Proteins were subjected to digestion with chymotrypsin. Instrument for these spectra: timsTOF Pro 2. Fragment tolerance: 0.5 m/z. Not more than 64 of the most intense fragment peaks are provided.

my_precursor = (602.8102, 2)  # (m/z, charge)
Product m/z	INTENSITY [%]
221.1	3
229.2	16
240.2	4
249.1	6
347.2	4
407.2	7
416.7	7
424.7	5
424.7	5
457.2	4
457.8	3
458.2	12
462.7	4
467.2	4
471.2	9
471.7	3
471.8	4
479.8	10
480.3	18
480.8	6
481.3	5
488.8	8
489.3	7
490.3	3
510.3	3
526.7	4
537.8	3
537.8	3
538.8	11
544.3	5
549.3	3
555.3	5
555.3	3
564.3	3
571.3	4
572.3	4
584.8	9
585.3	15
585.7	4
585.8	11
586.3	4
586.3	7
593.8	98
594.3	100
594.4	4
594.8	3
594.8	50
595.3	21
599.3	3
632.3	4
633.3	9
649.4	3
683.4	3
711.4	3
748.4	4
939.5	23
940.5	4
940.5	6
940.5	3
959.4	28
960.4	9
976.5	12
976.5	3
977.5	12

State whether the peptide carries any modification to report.
Nope.

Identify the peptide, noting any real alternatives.
QHNNRPTQPL (almost certain, 99%)

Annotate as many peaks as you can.
593.8 p-H2O 2+, 959.4 b8-NH3, 939.5 y8, 229.2 y2, 458.2 y4, 976.5 b8, 538.8 y9 2+, 960.4 b8-NH3 isotope, 633.3 b5-NH3, 249.1 b2-NH3, 555.3 y5, 940.5 y8 isotope, 632.3 b5-H2O, 711.4 y6